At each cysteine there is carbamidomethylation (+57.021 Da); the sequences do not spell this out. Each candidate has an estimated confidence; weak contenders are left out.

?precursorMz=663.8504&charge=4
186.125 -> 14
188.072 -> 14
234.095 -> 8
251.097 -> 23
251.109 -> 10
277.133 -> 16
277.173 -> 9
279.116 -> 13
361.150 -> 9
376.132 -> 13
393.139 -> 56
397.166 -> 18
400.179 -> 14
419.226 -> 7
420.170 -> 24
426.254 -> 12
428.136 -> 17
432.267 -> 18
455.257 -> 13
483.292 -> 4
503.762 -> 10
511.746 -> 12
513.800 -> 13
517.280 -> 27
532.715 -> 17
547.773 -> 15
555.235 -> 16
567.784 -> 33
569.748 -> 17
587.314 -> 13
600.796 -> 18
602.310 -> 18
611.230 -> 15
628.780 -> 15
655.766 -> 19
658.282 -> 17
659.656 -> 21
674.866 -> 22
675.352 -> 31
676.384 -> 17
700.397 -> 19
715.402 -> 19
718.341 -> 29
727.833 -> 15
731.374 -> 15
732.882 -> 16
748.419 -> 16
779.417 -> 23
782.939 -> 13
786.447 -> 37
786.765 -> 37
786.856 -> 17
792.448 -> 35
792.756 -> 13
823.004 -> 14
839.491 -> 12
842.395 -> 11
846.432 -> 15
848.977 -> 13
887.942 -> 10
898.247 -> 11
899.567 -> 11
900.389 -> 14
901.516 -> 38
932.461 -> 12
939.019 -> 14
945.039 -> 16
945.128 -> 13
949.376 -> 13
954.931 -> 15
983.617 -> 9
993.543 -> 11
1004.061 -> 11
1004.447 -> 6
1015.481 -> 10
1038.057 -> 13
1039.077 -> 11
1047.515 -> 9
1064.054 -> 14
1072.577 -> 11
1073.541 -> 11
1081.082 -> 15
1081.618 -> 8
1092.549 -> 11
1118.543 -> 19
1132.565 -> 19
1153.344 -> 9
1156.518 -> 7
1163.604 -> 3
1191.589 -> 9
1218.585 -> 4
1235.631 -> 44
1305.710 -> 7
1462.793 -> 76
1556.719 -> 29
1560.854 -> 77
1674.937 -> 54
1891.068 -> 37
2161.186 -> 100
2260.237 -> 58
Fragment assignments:
- 2161.186: y21
- 1560.854: y15
- 2260.237: y22
- 393.139: b3
- 1235.631: y12
- 901.516: y17^2
- 567.784: y11^2
- 674.866: y13^2
- 945.039: y18^2
- 1081.082: y21^2
- 1072.577: y21-NH3^2
- 993.543: y19-NH3^2
- 1092.549: b10
- 503.762: y9^2
- 1191.589: b11
- 1218.585: y12-NH3
- 1163.604: a11
Potential peptides:
1) DYNVSANSKLVIITAGARMVSGETR	90%
Mods: none
Formula: C112H190N34O38S
Precursor error: +0.9 ppm
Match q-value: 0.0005
Taxon: Mus musculus
Residues whose order the peaks leave open: D1-N3, S5-N7, K9-L10, A15-G16, A17-R25

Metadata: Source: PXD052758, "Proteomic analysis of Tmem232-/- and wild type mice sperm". Sample species: Mus musculus. Conditions of this sample: material: sperm from caudal epididymis; time: 8 weeks old; multiplexed genotypes: Tmem232 knockout and wild type. The protease here was trypsin. The data come from timsTOF Pro. Where isotope peaks gave a fragment's charge, it was converted to its singly charged m/z.